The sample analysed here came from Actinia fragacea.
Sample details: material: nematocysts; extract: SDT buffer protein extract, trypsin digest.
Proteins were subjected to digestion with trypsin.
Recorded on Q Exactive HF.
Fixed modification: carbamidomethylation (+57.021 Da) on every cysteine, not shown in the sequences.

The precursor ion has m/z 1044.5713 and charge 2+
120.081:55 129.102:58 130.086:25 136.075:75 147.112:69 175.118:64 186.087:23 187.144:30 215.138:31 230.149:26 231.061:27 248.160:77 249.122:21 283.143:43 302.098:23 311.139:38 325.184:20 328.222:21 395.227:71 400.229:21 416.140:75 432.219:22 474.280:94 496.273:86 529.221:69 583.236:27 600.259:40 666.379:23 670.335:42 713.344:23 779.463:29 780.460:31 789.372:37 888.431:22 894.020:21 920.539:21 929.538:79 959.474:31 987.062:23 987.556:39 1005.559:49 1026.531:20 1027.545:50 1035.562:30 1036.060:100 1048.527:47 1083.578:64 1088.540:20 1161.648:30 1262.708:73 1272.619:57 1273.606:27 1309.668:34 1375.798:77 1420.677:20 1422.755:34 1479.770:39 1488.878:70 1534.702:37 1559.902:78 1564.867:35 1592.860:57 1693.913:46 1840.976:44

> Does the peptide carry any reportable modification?
No, none to report.

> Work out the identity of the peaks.
147.112 y1 +K; 248.160 y2 +T; 395.227 y3 +F; 496.273 y4 +T; 666.379 y6 +GI; 779.463 y7 +L; 1005.559 y9 +PE; 1161.648 y10 +R; 1262.708 y11 +T; 1375.798 y12 +L; 1488.878 y13 +L; 1559.902 y14 +A; 780.460 y14++; 894.020 y16++ +NL; 929.538 y17++ +A; 987.062 y18++ +D; 231.061 b2 +DD; 302.098 b3 +A; 416.140 b4 +N; 529.221 b5 +L; 600.259 b6 +A; 713.344 b7 +L; 1083.578 b10 +LTR; 1309.668 b12 +PE; 1422.755 b13 +L; 1479.770 b14 +G; 1592.860 b15 +I; 1693.913 b16 +T; 1840.976 b17 +F; 129.102 y1-H2O; 130.086 y1-NH3; 230.149 y2-H2O; 987.556 y9-H2O; 920.539 y17-H2O++; 583.236 b6-NH3; 1564.867 a15; 1035.562 precursor-H2O++; 1036.060 precursor-NH3++; 186.087 AN internal; 187.144 LT-CO internal; 215.138 LT internal; 249.122 TF internal; 328.222 LLT internal; 120.081 imm. F

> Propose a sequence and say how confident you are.
DDANLALLTRPELGITFTK
Estimated confidence: very high, 99%
Alternative assignments: none

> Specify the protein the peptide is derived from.
glycogenin glucosyltransferase (LOC116291870, A0A6P8HJB6, Actinia tenebrosa), residues 73 to 91.

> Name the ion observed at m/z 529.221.
m/z 529.221 is assigned as b5, that is, the first 5 residues (DDANL), charge 1+.

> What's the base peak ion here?
The ion precursor-NH3++ gives the peak at m/z 1036.060; it corresponds to the whole peptide after loss of ammonia.